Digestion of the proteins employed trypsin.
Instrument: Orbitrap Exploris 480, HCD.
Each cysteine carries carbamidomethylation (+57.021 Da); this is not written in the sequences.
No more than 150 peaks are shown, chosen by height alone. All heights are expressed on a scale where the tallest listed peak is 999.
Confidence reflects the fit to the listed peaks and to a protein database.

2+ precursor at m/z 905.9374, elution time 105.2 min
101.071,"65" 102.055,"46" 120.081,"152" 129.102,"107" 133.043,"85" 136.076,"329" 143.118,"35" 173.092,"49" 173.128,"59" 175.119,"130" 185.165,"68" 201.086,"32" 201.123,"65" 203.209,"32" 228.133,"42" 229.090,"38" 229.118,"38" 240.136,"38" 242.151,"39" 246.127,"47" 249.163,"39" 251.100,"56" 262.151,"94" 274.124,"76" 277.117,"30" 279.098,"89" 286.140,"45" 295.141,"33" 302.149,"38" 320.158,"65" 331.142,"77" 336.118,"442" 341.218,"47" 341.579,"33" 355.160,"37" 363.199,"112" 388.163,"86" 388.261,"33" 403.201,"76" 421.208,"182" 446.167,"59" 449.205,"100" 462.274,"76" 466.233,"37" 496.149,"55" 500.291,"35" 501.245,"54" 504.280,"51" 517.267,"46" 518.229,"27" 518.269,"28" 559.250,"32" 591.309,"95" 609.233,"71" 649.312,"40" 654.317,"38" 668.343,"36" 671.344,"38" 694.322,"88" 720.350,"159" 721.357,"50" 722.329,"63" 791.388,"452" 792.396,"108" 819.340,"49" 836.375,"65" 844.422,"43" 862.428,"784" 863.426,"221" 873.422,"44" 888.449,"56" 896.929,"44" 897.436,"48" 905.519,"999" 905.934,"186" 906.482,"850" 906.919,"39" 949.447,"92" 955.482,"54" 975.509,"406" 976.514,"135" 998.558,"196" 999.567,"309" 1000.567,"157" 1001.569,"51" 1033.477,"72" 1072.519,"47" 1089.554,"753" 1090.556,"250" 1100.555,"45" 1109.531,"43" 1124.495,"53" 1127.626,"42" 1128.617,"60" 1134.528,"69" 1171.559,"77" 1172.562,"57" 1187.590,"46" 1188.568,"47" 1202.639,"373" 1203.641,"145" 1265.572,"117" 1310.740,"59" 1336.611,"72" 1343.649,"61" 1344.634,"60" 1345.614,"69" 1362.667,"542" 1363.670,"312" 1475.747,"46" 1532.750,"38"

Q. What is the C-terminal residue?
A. R, arginine.

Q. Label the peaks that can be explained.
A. 102.055 is imm(E); 133.043 is imm(C(cam)); 136.076 is imm(Y); 173.092 is internal-AE-28; 173.128 is internal-VT-28; 175.119 is y1; 201.086 is internal-AE; 201.123 is internal-VT; 228.133 is internal-LN; 229.118 is internal-EV; 246.127 is internal-LC-28; 251.100 is a2; 262.151 is y2; 274.124 is internal-LC; 279.098 is b2; 286.140 is internal-DGL; 331.142 is internal-GLC; 336.118 is b3; 341.218 is internal-LNL; 363.199 is y3; 388.163 is internal-CLN; 421.208 is a4; 446.167 is internal-DGLC; 449.205 is b4; 501.245 is internal-LCLN; 591.309 is y5; 609.233 is b5; 720.350 is y6; 721.357 is y6+i; 791.388 is y7; 792.396 is y7+i; 819.340 is b7-17; 844.422 is y8-18; 862.428 is y8; 863.426 is y8+i; 896.929 is prec-18(2+); 897.436 is prec-18(2+)+i; 905.934 is prec(2+); 949.447 is b8; 975.509 is y9; 976.514 is y9+i; 1072.519 is y10-17; 1089.554 is y10; 1090.556 is y10+i; 1202.639 is y11; 1203.641 is y11+i; 1362.667 is y12; 1363.670 is y12+i; 1475.747 is y13

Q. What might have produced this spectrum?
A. YDGLCLNLAAEEVTSR
Probability: 0.99
Other candidates: nothing close

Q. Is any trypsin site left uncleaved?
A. No, none.

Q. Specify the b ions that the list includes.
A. b2, b3, b4, b5 and b8.